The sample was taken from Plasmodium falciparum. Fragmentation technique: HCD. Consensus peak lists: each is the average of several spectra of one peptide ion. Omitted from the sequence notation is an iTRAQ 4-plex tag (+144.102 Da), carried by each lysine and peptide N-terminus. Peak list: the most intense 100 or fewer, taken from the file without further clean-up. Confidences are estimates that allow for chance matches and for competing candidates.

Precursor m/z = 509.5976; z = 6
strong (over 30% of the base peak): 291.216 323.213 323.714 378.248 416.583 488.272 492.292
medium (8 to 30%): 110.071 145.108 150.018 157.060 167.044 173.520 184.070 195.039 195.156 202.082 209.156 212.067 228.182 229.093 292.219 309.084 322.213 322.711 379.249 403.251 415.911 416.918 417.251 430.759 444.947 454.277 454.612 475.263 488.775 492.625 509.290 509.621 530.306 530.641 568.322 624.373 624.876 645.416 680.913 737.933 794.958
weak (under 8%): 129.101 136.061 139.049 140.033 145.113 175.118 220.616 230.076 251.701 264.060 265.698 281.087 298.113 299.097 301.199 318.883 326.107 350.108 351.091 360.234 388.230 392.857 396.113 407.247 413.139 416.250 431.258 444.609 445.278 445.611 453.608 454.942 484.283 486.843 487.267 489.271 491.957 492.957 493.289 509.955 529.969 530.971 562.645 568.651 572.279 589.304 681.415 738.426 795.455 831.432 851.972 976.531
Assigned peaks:
whole tag 145.11
internal NS-H2O 184.07
internal NS 202.08
b1^2 209.16
internal NN 229.09
internal ND 230.08
b2^2 265.70
y1 291.22
y1 M+1 292.22
b3^2 323.21
b3^2 M+1 323.71
y2-H2O 360.23
y2 378.25
y2 M+1 379.25
internal DK 388.23
b7^3 416.58
b7^3 M+1 416.92
b7^3 M+2 417.25
b5^2 430.76
b5^2 M+1 431.26
b8^3 454.28
b8^3 M+1 454.61
b8^3 M+2 454.94
y3-NH3 475.26
b6^2 488.27
b6^2 M+1 488.78
b6^2 M+2 489.27
y3 492.29
y3 M+1 493.29
b10^3 530.31
b10^3 M+1 530.64
b10^3 M+2 530.97
b11^3 568.32
b11^3 M+1 568.65
y4-NH3 589.30
b7^2 624.37
b7^2 M+1 624.88
b3 645.42
b8^2 680.91
b8^2 M+1 681.42
b9^2 737.93
b9^2 M+1 738.43
b10^2 794.96
b10^2 M+1 795.46
b11^2 851.97
Leading candidate: KIDTNDKINNNNSNNNSNNNSK (prob. 99%)
Modifications: only the fixed ones; Matched intensity: 64%; Residues whose order the peaks leave open: T4-N5, N12-N19